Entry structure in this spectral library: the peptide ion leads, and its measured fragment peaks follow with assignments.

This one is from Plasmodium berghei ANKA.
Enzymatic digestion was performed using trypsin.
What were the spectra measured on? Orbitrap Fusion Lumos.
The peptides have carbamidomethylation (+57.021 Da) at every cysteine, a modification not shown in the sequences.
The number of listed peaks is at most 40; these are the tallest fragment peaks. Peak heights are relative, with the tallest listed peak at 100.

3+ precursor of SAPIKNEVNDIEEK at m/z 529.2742
• 136.076;32
• 147.114;25 = y1
• 158.465;18
• 159.077;49 = b2
• 183.150;52
• 192.940;18
• 258.145;41 = y2-H2O
• 265.208;25
• 276.157;40 = y2
• 291.667;30
• 293.731;23
• 303.459;20
• 321.011;24
• 327.203;52
• 356.128;21
• 383.545;26
• 387.188;46 = y3-H2O
• 431.719;21
• 476.585;49 = y12+++
• 477.254;31 = b9++
• 498.785;22
• 518.285;35 = y4
• 609.307;49 = y10++
• 633.311;27 = y5
• 665.846;33 = y11++
• 672.650;22
• 691.330;28
• 712.649;23
• 714.377;47 = y12++
• 714.879;53 = y12++ M+1
• 747.355;100 = y6
• 1089.515;33 = y9
Estimated confidence: near certain, 99%